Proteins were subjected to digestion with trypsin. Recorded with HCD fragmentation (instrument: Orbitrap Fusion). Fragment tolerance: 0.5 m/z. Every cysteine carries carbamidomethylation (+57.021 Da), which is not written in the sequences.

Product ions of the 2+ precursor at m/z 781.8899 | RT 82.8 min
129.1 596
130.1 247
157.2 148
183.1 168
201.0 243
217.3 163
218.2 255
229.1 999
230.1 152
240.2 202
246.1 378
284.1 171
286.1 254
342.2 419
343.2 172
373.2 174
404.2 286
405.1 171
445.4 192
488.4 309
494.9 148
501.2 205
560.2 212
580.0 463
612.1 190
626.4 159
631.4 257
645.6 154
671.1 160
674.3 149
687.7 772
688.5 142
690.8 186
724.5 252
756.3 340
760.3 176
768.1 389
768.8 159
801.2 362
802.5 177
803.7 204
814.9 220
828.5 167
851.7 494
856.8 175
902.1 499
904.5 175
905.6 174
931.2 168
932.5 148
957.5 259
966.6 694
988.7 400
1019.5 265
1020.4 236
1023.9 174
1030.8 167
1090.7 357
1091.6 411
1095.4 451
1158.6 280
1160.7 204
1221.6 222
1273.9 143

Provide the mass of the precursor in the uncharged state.
Neutral mass: 1561.765 Da; formula: (m/z − 1.00728) × 2.

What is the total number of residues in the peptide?
14 residues long.

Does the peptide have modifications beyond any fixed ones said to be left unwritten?
Modifications to report: none.

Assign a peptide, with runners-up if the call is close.
VELMADCLAGVWAK
Confidence: high, 99%

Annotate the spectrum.
229.1,b2+
129.1,y1-H2O+
342.2,b3+
1090.7,y10+
404.2,y3+
1019.5,y9+
631.4,y6+
218.2,y2+
201.0,a2+ or y2-NH3+
1221.6,y11+
560.2,y5+
904.5,y8+

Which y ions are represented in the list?
y2, y3, y5, y6, y8, y9, y10 and y11.